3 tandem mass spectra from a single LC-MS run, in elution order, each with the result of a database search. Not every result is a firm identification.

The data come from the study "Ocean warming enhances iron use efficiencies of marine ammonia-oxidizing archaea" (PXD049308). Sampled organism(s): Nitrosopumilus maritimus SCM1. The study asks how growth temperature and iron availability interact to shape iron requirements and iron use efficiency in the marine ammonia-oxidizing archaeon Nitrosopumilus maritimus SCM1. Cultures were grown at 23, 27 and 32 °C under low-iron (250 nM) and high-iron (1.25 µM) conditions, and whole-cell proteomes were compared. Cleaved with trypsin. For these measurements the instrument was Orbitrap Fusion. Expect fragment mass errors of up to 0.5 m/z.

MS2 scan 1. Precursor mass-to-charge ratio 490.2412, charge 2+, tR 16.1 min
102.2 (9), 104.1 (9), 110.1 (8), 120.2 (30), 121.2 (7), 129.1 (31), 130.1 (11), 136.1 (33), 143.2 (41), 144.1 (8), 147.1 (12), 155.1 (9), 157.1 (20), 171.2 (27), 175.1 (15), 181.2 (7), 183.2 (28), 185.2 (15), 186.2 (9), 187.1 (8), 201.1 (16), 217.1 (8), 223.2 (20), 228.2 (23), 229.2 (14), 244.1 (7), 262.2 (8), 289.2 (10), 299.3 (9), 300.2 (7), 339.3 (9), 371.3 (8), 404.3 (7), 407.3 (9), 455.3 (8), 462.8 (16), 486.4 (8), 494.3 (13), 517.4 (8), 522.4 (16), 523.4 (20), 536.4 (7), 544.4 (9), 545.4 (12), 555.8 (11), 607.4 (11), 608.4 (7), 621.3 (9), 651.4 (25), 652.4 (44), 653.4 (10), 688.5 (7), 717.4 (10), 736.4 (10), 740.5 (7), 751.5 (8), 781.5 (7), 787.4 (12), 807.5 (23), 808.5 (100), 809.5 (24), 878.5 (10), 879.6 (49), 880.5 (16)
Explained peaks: 147.1 = y1 +K, 494.3 = y4 +ESM, 652.4 = y6 +AS, 751.5 = y7 +V, 486.4 = b5, 129.1 = y1-H2O, 201.1 = a2, 371.3 = a4, 104.1 = imm. M, 653.4 = y6 M+1
Candidates, best first: {"LDVASESMK": "very low, 35%", "GGEEAEFLK": "very low, 25%"}
The evidence is split between these peptides.

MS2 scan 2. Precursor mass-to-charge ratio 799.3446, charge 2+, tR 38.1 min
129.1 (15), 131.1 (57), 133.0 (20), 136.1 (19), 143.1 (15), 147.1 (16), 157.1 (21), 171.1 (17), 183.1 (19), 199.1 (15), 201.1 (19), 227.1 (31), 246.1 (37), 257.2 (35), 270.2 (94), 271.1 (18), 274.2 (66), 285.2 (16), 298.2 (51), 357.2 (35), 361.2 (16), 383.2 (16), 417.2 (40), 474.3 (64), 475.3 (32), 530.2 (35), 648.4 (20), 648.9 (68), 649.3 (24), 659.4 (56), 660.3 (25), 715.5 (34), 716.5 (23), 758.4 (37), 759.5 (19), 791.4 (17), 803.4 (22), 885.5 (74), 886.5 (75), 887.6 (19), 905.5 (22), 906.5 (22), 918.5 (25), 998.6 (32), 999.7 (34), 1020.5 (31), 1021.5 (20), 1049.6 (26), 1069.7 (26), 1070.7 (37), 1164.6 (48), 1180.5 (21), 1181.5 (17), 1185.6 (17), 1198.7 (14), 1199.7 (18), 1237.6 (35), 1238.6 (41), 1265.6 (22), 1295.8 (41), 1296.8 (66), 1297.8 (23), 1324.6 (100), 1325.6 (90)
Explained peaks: none
Candidates, best first: no peptide assigned

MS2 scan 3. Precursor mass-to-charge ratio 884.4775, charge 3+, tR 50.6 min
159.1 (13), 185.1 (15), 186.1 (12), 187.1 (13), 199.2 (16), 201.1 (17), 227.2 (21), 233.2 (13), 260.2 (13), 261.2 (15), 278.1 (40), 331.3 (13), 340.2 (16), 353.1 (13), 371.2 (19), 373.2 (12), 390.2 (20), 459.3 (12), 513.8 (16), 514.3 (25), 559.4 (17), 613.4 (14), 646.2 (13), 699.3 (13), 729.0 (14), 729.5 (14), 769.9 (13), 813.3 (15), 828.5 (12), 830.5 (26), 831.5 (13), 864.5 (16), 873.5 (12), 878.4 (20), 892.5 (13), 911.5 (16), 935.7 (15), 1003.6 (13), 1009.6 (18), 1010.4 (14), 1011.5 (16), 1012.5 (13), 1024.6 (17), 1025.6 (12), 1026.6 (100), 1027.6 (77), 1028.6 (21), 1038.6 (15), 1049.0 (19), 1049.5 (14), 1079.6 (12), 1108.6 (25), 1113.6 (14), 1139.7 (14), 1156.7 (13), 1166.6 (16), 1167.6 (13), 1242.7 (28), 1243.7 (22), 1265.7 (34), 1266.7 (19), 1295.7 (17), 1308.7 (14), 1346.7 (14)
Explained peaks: none
Candidates, best first: none found